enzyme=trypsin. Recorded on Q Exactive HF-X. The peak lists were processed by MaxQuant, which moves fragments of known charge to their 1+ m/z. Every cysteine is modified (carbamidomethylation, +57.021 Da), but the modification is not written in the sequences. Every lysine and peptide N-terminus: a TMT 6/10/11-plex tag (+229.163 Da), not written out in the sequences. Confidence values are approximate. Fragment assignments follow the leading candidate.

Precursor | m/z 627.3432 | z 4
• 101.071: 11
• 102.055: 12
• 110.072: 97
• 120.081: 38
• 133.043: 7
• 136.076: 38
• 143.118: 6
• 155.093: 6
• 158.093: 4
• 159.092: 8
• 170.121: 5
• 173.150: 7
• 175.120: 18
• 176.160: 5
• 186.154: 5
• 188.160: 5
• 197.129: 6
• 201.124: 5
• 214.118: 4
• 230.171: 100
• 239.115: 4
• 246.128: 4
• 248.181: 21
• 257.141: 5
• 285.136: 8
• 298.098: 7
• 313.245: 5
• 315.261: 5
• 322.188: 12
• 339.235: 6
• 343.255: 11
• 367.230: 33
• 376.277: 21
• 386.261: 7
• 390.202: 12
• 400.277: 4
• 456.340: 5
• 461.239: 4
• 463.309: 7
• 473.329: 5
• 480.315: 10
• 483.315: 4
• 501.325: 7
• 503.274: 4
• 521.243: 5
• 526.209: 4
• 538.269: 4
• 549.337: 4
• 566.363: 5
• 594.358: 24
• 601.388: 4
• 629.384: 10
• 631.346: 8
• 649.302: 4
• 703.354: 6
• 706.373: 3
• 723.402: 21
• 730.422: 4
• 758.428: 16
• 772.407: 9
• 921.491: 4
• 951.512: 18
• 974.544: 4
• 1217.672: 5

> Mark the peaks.
230.17: tag ion, 110.07: Imm-H, 136.08: Imm-Y, 175.12: y1, 758.43: b5, 102.06: Imm-E, 101.07: Imm-Q, 343.26: b1, 629.38: b4, 501.33: b3, 473.33: a3, 315.26: a1, 601.39: a4, 974.54: y6, 400.28: b2, 158.09: y1-NH3, 921.49: b6, 483.32: b3-H2O

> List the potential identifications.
{"LGTQEYLQQLESHMKSR": "confident"}